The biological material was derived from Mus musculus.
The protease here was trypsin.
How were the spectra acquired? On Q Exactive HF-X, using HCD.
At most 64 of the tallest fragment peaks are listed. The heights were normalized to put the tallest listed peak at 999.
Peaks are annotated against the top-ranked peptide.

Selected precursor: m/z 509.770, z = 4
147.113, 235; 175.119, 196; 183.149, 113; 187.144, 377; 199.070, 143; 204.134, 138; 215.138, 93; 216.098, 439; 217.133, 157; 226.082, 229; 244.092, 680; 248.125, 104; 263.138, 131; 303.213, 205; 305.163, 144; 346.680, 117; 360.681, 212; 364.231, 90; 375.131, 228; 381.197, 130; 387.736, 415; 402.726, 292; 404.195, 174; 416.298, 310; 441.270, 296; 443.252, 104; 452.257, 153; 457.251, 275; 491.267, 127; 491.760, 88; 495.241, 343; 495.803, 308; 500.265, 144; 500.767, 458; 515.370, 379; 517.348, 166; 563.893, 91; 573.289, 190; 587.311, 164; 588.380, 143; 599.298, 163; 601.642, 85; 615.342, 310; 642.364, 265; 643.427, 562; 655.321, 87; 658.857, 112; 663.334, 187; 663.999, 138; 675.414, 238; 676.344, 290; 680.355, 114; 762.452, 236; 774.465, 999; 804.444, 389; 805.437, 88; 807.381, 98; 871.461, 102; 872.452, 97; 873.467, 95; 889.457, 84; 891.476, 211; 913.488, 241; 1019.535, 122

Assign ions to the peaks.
[(175.119, "y1"), (303.213, "y2"), (416.298, "y3"), (517.348, "y4"), (588.380, "y5"), (675.414, "y6"), (762.452, "y7"), (891.476, "y8"), (1019.535, "y9"), (615.342, "y11^2"), (658.857, "y12^2"), (381.197, "b3"), (495.241, "b4"), (248.125, "b4^2"), (360.681, "b6^2"), (807.381, "b7"), (404.195, "b7^2"), (573.289, "b10^2"), (873.467, "y8-H2O"), (500.265, "b9-H2O^2")]

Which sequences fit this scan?
SRHNPQSPLQESSATLKR, very high, 99%